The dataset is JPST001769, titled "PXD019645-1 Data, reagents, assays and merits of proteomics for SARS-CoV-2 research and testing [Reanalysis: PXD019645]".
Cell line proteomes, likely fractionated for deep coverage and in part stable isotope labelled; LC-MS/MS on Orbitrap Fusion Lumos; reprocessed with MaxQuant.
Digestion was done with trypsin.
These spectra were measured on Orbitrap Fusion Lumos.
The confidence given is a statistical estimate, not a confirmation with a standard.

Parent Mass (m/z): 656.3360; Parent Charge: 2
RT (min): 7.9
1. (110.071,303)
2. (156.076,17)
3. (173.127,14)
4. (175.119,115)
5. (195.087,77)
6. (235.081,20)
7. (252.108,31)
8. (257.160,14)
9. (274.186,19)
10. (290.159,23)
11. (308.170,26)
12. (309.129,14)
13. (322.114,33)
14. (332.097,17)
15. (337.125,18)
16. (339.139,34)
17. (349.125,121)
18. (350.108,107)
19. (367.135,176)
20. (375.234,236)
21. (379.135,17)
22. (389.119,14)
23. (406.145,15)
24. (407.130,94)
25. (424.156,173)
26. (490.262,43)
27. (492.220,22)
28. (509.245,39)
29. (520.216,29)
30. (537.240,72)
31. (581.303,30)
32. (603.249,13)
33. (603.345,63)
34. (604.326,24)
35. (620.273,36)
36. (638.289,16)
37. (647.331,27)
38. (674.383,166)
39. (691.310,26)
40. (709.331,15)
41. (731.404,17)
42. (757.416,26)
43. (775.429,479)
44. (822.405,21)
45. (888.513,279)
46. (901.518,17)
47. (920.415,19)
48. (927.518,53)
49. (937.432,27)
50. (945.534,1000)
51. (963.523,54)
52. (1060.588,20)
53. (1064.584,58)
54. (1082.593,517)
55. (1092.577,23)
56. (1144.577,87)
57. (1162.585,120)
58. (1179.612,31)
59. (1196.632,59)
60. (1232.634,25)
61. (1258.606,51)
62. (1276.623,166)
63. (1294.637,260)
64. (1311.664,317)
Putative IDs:
- DNHGLTALDTVR (99%)
Formula: C54H90N18O20 | Theoretical neutral mass: 1310.6579 Da | Error: -0.3 ppm | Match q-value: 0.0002 | Residues the ladder does not order: none
Peaks accounted for:
1. (110.071,303) "immonium H"
2. (156.076,17) "unknown"
3. (173.127,14) "unknown"
4. (175.119,115) "y1+"
5. (195.087,77) "HG internal"
6. (235.081,20) "unknown"
7. (252.108,31) "NH internal"
8. (257.160,14) "y2-NH3+"
9. (274.186,19) "y2+"
10. (290.159,23) "unknown"
11. (308.170,26) "HGL internal"
12. (309.129,14) "NHG internal"
13. (322.114,33) "unknown"
14. (332.097,17) "unknown"
15. (337.125,18) "unknown"
16. (339.139,34) "a3+"
17. (349.125,121) "b3-H2O+"
18. (350.108,107) "b3-NH3+"
19. (367.135,176) "b3+"
20. (375.234,236) "y3+"
21. (379.135,17) "unknown"
22. (389.119,14) "unknown"
23. (406.145,15) "b4-H2O+"
24. (407.130,94) "b4-NH3+"
25. (424.156,173) "b4+"
26. (490.262,43) "y4+"
27. (492.220,22) "unknown"
28. (509.245,39) "a5+"
29. (520.216,29) "b5-NH3+"
30. (537.240,72) "b5+"
31. (581.303,30) "unknown"
32. (603.249,13) "unknown"
33. (603.345,63) "y5+"
34. (604.326,24) "unknown"
35. (620.273,36) "b6-H2O+"
36. (638.289,16) "b6+"
37. (647.331,27) "p-H2O++"
38. (674.383,166) "y6+"
39. (691.310,26) "b7-H2O+"
40. (709.331,15) "b7+"
41. (731.404,17) "unknown"
42. (757.416,26) "y7-H2O+"
43. (775.429,479) "y7+"
44. (822.405,21) "b8+"
45. (888.513,279) "y8+"
46. (901.518,17) "unknown"
47. (920.415,19) "b9-NH3+"
48. (927.518,53) "y9-H2O+"
49. (937.432,27) "b9+"
50. (945.534,1000) "y9+"
51. (963.523,54) "unknown"
52. (1060.588,20) "unknown"
53. (1064.584,58) "y10-H2O+"
54. (1082.593,517) "y10+"
55. (1092.577,23) "unknown"
56. (1144.577,87) "unknown"
57. (1162.585,120) "unknown"
58. (1179.612,31) "y11-NH3+"
59. (1196.632,59) "y11+"
60. (1232.634,25) "unknown"
61. (1258.606,51) "unknown"
62. (1276.623,166) "unknown"
63. (1294.637,260) "unknown"
64. (1311.664,317) "p+"